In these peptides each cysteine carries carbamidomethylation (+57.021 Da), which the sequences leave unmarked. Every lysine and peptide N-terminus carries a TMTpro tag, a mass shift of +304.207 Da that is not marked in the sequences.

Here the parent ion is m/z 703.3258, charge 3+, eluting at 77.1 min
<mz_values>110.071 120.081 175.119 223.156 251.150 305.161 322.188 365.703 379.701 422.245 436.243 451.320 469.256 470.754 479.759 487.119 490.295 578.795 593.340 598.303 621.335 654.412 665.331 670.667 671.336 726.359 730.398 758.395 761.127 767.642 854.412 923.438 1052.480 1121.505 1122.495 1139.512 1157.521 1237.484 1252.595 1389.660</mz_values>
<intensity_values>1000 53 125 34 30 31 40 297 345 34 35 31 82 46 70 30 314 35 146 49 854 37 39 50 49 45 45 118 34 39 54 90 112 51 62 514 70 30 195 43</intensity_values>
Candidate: ANMHISES(ph)QQEFFR
Certainty: good, 95%
Not ruled out: n/a
Modified residues: phosphorylation on S8
Calculated monoisotopic mass: 2106.9519 Da
Explained intensity: 86%
Bond coverage: 11 of 13
Protein match: Uncharacterized protein C1orf21 homolog (Q8K207)
Residues: 88-101
Measured neutral mass: 2106.956 Da
Order taken from the database: A1-N2, E7-S8
Marked peaks: [(175.119, "y1"), (322.188, "y2"), (469.256, "y3"), (598.303, "y4"), (726.359, "y5"), (854.412, "y6"), (1237.484, "y9"), (490.295, "b2"), (621.335, "b3"), (758.395, "b4"), (379.701, "b4^2+"), (436.243, "b5^2+"), (479.759, "b6^2+"), (305.161, "y2-NH3"), (923.438, "y7-H3PO4"), (1052.480, "y8-H3PO4"), (1139.512, "y9-H3PO4"), (1252.595, "y10-H3PO4"), (1389.660, "y11-H3PO4"), (470.754, "b6-H2O^2+"), (578.795, "b8-H3PO4^2+"), (593.340, "a3"), (730.398, "a4"), (670.667, "precursor-H3PO4^3+"), (223.156, "internal HI-CO"), (251.150, "internal HI"), (110.071, "imm. H"), (120.081, "imm. F")]

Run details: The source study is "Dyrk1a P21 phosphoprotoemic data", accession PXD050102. Species of origin: Mus musculus. Whole brains snap-frozen, trypsin-digested, fractionated by solid-phase extraction; phosphopeptides enriched by site-specific antibody immunoaffinity (protein A beads); LC-MS/MS on Orbitrap Fusion. Proteins were proteolysed with trypsin. Spectra were recorded on Orbitrap Fusion using HCD fragmentation.